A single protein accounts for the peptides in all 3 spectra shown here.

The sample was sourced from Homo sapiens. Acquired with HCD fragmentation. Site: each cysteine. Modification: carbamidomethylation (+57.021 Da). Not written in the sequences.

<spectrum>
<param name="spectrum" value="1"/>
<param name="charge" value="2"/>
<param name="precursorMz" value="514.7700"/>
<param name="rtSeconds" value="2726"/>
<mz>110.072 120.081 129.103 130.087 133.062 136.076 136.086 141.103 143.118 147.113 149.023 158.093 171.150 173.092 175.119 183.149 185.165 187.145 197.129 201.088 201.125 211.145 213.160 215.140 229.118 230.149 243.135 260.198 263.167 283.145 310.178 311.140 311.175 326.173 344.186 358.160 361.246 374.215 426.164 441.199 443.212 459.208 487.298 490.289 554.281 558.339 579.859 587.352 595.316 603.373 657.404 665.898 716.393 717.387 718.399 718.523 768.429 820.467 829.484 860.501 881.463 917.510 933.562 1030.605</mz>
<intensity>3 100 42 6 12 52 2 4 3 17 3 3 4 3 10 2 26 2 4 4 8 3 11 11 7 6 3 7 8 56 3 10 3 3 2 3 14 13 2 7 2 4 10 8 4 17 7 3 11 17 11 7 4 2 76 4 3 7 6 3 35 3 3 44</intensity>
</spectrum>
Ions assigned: 147.113: y1 +K, 260.198: y2 +L, 361.246: y3 +T, 490.289: y4 +E, 603.373: y5 +I, 718.399: y6 +D, 881.463: y7 +Y, 311.140: b2 +FY, 426.164: b3 +D, 129.103: y1-H2O, 130.087: y1-NH3, 283.145: a2, 187.145: int. TL-CO, 197.129: int. TL-H2O, 201.125: int. DI-CO, 215.140: int. TL, 229.118: int. DI, 243.135: int. IE, 358.160: int. DIE, 459.208: int. DIET, 120.081: F immonium, 136.076: Y immonium
Candidates: {"FYDIETLK": "99%"}

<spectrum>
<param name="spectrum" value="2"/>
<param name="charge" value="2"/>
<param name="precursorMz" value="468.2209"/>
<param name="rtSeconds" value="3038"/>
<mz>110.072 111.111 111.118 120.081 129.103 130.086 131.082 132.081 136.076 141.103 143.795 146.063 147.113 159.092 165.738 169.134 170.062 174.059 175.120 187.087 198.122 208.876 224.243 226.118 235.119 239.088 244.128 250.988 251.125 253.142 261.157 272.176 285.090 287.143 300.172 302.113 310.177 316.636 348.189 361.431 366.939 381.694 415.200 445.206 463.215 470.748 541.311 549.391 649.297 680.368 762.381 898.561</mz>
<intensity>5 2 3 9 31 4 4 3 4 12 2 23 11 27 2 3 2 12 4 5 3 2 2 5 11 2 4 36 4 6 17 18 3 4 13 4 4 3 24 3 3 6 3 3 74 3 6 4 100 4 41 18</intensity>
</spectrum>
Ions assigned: 147.113: y1 +K, 261.157: y2 +N, 348.189: y3 +S, 463.215: y4 +D, 649.297: y5 +W, 762.381: y6 +L, 381.694: y6++, 174.059: b1 +[Acetyl]-M, 287.143: b2 +L, 129.103: y1-H2O, 130.086: y1-NH3, 244.128: y2-NH3, 445.206: y4-H2O, 316.636: y5-NH3++, 146.063: a1, 272.176: int. LW-CO, 300.172: int. LW, 302.113: int. WD, 415.200: int. LWD, 159.092: W immonium
Candidates: {"[Acetyl]-MLWDSNK": "99%"}

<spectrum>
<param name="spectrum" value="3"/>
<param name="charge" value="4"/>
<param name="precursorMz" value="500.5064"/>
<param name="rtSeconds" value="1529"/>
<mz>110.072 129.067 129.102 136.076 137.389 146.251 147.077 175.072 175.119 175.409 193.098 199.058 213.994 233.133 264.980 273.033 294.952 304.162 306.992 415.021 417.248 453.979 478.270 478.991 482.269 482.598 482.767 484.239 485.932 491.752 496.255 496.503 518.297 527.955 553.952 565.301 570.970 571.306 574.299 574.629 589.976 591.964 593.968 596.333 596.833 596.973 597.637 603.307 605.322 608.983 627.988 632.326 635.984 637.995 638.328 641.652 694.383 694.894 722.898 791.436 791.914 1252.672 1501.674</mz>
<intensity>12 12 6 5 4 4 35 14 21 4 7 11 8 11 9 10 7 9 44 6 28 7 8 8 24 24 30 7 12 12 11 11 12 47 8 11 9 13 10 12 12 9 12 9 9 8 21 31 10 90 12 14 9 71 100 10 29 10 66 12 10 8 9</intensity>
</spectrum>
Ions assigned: 175.119: y1 +R, 304.162: y2 +E, 417.248: y3 +L, 518.297: y4 +T, 605.322: y5 +S, 596.333: y10++, 694.383: y12++ +PV, 722.898: y13++ +G, 482.269: y13+++, 791.436: y14++ +H, 527.955: y14+++, 570.970: y15+++ +E, 608.983: y16+++ +N, 637.995: y17+++ +S, 175.072: b2 +SS, 147.077: a2, 496.255: prec-NH3++++, 110.072: H immonium, 496.503: prec-NH3++++ 13C, 571.306: y15+++ 13C, 596.833: y10++ 13C, 638.328: y17+++ 13C
Candidates: {"SSNEHGPVKRSSQSTLER": "99%"}

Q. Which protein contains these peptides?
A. Vascular endothelial growth factor D (VEGFD, O43915).

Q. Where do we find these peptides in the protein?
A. SSNEHGPVKRSSQSTLER (22-39), FYDIETLK (93-100), MLWDSNK (226-232).

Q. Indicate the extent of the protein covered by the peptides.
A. They cover 33 of 354 residues (9%).